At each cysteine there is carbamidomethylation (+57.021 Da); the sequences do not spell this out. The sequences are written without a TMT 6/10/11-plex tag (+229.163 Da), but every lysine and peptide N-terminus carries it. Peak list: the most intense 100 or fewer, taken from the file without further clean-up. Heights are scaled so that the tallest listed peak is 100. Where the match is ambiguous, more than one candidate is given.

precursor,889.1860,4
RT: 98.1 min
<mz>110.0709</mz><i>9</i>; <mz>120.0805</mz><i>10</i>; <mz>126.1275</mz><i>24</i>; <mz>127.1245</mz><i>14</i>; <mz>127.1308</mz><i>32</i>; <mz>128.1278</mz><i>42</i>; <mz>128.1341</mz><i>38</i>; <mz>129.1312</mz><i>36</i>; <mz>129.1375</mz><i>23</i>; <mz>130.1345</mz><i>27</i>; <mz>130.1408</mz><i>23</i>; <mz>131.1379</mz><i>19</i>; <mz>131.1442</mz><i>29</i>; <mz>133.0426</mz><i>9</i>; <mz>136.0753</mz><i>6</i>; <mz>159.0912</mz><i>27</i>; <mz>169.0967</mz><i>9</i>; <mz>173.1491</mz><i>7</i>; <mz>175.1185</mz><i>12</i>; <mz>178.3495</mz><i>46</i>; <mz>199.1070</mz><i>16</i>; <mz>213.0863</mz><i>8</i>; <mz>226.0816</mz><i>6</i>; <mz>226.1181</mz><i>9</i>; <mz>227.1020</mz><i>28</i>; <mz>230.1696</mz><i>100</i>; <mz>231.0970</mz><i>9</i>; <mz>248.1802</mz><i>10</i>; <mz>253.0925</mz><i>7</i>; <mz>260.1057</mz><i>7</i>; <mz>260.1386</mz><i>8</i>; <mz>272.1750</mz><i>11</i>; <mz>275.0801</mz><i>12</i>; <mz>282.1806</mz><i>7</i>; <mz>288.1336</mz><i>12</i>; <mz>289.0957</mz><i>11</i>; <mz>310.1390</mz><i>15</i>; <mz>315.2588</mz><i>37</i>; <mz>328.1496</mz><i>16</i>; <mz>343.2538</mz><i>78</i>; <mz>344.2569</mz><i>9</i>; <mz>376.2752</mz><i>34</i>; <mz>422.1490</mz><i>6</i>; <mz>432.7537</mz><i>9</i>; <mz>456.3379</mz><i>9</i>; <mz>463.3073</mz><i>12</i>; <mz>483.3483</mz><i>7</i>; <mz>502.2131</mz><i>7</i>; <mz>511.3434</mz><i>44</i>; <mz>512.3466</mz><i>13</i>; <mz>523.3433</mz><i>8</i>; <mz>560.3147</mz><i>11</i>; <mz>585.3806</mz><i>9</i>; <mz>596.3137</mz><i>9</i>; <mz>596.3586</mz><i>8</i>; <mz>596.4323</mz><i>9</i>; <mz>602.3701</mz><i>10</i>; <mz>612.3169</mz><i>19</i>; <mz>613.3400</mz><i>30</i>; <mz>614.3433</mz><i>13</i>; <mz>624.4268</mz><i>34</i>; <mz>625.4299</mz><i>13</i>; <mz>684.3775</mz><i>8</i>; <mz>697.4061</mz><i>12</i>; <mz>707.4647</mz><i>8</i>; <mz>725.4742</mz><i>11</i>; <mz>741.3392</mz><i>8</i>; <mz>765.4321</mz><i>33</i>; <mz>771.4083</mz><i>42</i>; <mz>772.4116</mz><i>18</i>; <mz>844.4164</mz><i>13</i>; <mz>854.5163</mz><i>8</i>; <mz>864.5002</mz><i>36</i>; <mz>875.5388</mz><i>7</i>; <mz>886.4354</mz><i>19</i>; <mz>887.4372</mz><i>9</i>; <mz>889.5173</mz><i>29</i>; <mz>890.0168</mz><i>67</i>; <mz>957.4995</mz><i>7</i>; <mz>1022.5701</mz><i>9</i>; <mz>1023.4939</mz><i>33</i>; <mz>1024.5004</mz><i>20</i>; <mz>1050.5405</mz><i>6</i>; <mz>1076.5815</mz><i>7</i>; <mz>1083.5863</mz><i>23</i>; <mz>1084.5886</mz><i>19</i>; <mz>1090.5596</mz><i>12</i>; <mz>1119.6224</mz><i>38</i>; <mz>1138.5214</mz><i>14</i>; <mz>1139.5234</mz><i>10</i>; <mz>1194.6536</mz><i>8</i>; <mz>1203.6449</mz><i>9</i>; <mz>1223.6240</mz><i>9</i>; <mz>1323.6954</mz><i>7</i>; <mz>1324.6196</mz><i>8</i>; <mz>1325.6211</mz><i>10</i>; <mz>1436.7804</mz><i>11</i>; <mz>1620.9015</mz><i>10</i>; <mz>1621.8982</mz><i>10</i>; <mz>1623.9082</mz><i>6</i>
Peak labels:
m/z 110.07: H immonium
m/z 120.08: F immonium
m/z 126.13: tag reporter
m/z 127.12: tag reporter
m/z 127.13: tag reporter
m/z 128.13: tag reporter
m/z 128.13: tag reporter
m/z 129.13: tag reporter
m/z 129.14: tag reporter
m/z 130.13: tag reporter
m/z 130.14: tag reporter
m/z 131.14: tag reporter
m/z 131.14: tag reporter
m/z 133.04: C(cam) immonium
m/z 159.09: W immonium
m/z 175.12: y1
m/z 230.17: tag ion
m/z 282.18: PAL internal
m/z 310.14: PET-H2O internal
m/z 315.26: a1
m/z 328.15: PET internal
m/z 343.25: b1
m/z 344.26: b1 13C
m/z 422.15: CNF internal
m/z 483.35: a3
m/z 511.34: b3
m/z 512.35: b3 13C
m/z 596.31: y5-NH3
m/z 596.43: a4
m/z 613.34: y5
m/z 614.34: y5 13C
m/z 624.43: b4
m/z 625.43: b4 13C
m/z 684.38: y6
m/z 707.46: b5-H2O
m/z 725.47: b5
m/z 771.41: y7
m/z 772.41: y7 13C
m/z 854.52: b6
m/z 886.44: y8
m/z 887.44: y8 13C
m/z 1023.49: y9
m/z 1024.50: y9 13C
m/z 1083.59: b8
m/z 1084.59: b8 13C
m/z 1138.52: y10
m/z 1139.52: y10 13C
m/z 1324.62: y12
m/z 1325.62: y12 13C
Candidates:
#1 IPALTENDPETWIVCNFSVDHDSAPLNNR | 99%
Modified residues: only the fixed ones | Calculated mass: 3552.7146 Da | Precursor mass error: +0.1 ppm | Backbone bonds with an ion: 14 of 28 | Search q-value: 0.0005 | Observed mass: 3552.715 Da

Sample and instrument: The study covers Homo sapiens and Mus musculus. The sample: material: patient-derived xenograft tumor; clinical group: ER-positive breast cancer; fraction: 04. The sample was digested using trypsin. Acquisition: HCD on LTQ Orbitrap.